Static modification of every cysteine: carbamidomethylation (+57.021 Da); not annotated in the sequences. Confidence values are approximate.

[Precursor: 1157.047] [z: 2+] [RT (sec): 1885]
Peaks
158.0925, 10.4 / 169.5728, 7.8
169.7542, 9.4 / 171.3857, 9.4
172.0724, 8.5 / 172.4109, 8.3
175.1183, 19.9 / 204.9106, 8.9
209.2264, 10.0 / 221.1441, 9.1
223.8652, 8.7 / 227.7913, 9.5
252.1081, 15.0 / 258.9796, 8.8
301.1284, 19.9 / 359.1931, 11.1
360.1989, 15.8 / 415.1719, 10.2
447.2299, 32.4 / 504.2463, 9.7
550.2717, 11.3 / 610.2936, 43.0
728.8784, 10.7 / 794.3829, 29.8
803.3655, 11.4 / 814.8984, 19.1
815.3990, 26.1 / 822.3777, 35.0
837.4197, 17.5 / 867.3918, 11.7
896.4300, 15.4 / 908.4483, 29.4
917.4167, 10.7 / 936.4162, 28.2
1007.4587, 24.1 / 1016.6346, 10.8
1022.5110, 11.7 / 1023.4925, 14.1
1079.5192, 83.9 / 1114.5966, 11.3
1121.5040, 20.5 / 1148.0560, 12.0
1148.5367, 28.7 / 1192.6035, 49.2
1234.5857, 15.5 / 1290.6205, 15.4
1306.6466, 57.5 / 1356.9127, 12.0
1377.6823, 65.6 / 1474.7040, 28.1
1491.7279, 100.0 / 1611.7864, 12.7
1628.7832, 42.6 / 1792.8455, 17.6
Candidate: LTGSYYHNANLGNANIYSANR
How sure: 99%
Elemental formula: C100H149N31O33; Calculated mass: 2312.0934 Da; Bonds covered: 15 of 20; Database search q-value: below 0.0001; Source protein: Porin (Fjoh_1779, A5FJ03); Protein's organism: Flavobacterium johnsoniae; Observed mass: 2312.079 Da; Residues the ladder does not order: L1-S4, N15-I16, A19-N20
Assigned peaks:
m/z 158.09: y1-NH3
m/z 172.07: GN internal
m/z 175.12: y1
m/z 252.11: HN internal
m/z 301.13: YH internal
m/z 359.19: b4
m/z 360.20: y3
m/z 415.17: YHN internal
m/z 447.23: y4
m/z 504.25: b5-H2O
m/z 610.29: y5
m/z 794.38: a7
m/z 814.90: y15 2+
m/z 815.40: y15 2+ 13C
m/z 822.38: b7
m/z 837.42: y7
m/z 896.43: y16 2+
m/z 908.45: y8
m/z 936.42: b8
m/z 1007.46: b9
m/z 1022.51: y9
m/z 1079.52: y10
m/z 1121.50: b10
m/z 1148.06: precursor-H2O 2+
m/z 1148.54: precursor-NH3 2+
m/z 1192.60: y11
m/z 1234.59: b11
m/z 1306.65: y12
m/z 1377.68: y13
m/z 1474.70: y14-NH3
m/z 1491.73: y14
m/z 1628.78: y15

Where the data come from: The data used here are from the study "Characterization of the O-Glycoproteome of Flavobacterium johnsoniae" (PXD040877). The biological material was derived from Flavobacterium johnsoniae UW101. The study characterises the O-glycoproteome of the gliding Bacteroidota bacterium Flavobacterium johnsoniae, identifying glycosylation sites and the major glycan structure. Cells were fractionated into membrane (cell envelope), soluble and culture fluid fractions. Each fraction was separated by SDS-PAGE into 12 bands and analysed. Conditions of this sample: strain: UW101; extract: SDS-PAGE gel bands, trypsin digest. The digest was prepared with trypsin. MS instrument: Orbitrap Fusion Lumos.